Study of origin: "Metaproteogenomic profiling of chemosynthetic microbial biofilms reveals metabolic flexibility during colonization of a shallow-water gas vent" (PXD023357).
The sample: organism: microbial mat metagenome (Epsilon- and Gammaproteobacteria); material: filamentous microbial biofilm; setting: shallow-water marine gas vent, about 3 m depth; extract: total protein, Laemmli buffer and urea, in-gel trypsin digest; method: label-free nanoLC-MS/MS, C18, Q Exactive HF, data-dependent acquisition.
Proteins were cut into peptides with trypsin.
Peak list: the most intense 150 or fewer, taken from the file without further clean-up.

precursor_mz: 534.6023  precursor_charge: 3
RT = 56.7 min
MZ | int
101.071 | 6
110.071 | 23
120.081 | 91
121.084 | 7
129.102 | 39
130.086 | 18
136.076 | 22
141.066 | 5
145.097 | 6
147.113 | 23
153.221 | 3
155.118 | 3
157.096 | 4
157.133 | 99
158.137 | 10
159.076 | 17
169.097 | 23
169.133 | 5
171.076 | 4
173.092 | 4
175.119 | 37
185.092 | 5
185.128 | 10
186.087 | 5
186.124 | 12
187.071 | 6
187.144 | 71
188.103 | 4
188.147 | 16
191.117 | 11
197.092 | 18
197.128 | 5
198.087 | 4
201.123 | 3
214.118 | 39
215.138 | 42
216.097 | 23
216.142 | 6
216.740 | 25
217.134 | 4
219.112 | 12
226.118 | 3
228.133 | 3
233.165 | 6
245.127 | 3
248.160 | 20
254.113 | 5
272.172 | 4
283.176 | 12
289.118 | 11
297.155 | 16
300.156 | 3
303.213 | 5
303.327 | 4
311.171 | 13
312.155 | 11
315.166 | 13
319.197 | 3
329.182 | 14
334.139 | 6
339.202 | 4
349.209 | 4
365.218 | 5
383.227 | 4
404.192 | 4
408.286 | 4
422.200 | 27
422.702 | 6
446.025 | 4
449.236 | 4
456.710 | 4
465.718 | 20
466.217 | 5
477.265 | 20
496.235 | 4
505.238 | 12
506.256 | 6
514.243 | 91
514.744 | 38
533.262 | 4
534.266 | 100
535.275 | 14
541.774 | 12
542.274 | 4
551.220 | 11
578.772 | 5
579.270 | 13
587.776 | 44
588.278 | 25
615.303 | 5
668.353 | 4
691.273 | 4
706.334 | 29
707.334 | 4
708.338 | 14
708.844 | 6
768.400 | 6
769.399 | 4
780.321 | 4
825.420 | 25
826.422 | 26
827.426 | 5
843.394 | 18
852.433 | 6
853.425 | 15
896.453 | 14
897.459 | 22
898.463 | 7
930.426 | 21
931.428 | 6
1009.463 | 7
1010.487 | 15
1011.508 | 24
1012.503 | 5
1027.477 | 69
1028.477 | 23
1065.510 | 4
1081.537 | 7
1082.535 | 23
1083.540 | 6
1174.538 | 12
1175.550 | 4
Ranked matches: {"VNTLFPSHNDGTATK": "confident, 99%"}
Mods: none; Chemical formula: C69H108N20O24; Observed mass: 1600.785 Da
Marked peaks:
147.113  y1
248.160  y2
319.197  y3
477.265  y5
706.334  y7
843.394  y8
422.200  y8++
930.426  y9
465.718  y9++
1027.477  y10
514.243  y10++
1174.538  y11
587.776  y11++
214.118  b2
315.166  b3
896.453  b8
129.102  y1-H2O
130.086  y1-NH3
456.710  y9-H2O++
1009.463  y10-H2O
505.238  y10-H2O++
578.772  y11-H2O++
197.092  b2-NH3
297.155  b3-H2O
186.124  a2
141.066  internal-GT-H2O
145.097  internal-TA-CO
157.096  internal-PS-CO
159.076  internal-GT
173.092  internal-TA
185.092  internal-PS
187.144  internal-TL-CO
188.103  internal-NT-CO
197.128  internal-TL-H2O
198.087  internal-NT-H2O
215.138  internal-TL
216.097  internal-NT
217.134  internal-FP-CO
245.127  internal-FP
311.171  internal-NTL-H2O
329.182  internal-NTL
551.220  internal-PSHND
110.071  immonium H
120.081  immonium F
121.084  immonium F isotope
188.147  internal-TL-CO isotope
216.142  internal-TL isotope
422.702  y8++ isotope
466.217  y9++ isotope
514.744  y10++ isotope
588.278  y11++ isotope
707.334  y7 isotope
931.428  y9 isotope
1028.477  y10 isotope
1175.550  y11 isotope